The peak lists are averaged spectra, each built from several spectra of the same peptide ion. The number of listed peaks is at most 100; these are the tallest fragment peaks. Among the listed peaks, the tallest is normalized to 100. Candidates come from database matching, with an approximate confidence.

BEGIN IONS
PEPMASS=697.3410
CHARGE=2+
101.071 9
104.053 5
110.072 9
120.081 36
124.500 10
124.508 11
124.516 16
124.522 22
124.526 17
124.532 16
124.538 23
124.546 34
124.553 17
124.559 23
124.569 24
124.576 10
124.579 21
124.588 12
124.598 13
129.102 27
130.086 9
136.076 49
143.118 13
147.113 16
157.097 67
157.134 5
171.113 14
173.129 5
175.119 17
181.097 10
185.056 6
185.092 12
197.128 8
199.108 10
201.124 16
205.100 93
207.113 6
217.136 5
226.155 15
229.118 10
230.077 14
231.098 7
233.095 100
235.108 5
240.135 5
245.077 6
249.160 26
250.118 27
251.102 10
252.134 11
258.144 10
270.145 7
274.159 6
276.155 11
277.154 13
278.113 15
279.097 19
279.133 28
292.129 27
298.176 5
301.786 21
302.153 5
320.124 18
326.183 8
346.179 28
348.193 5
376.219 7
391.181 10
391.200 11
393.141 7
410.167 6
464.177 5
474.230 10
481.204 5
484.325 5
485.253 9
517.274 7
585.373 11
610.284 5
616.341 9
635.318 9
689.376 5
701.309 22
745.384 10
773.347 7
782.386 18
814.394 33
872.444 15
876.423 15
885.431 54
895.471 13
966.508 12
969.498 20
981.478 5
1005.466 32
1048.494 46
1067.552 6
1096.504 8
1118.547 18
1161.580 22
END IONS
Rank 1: SPLDYEHYLTR
Reliability: strong
Could also be: n/a
Calculated monoisotopic mass: 1392.6674 Da; Matched intensity: 11%; Source protein: DNA polymerase II (polB, P21189); Position in protein: 745-755; Species: Escherichia coli; Order not fixed by the main ion series: S1-P2, Y5-E6, H7-T10
Fragment annotation: 175.119 (y1), 689.376 (y5), 981.478 (y7), 1096.504 (y8), 185.092 (b2), 298.176 (b3), 610.284 (b10 2+), 157.097 (a2), 110.072 (Imm-H), 136.076 (Imm-Y)

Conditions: The analysed material came from Escherichia coli. Fragmentation | HCD.